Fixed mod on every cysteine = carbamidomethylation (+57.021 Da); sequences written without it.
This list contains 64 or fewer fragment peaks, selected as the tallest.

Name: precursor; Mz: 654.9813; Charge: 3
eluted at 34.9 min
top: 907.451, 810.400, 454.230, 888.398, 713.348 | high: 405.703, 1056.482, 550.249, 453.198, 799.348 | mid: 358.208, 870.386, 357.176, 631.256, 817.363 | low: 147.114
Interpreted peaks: y8 907.451; y7 810.400; y8(2+) 454.230; b8 888.398; y6 713.348; y7(2+) 405.703; b10 1056.482; int PPPEE 550.249; int PPEE 453.198; b7-H2O 799.348; y3 358.208; b8-H2O 870.386; y6(2+) 357.176; b5 631.256; b7 817.363; y1 147.114
First choice: KEEN[+0.9840]EVSAPAPPPEEPNK, probability 85%
Modifications: deamidation on N4; Chemical formula: C84H131N21O33; Precursor error: +0.1 ppm; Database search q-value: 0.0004; Source protein: Myosin-binding protein C, slow-type (Mybpc1, Q6P6L5); Protein positions: 7-24; Organism: Mus musculus; Precursor neutral mass: 1961.922 Da

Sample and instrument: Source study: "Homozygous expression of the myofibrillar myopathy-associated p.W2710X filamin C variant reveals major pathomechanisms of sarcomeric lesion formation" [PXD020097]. The sample was obtained from Mus musculus. Experimental condition: material: soleus muscle fiber sarcoplasm, laser-microdissected; extract: tryptic digest. The protease here was trypsin. Mass spectrometer used: Q Exactive.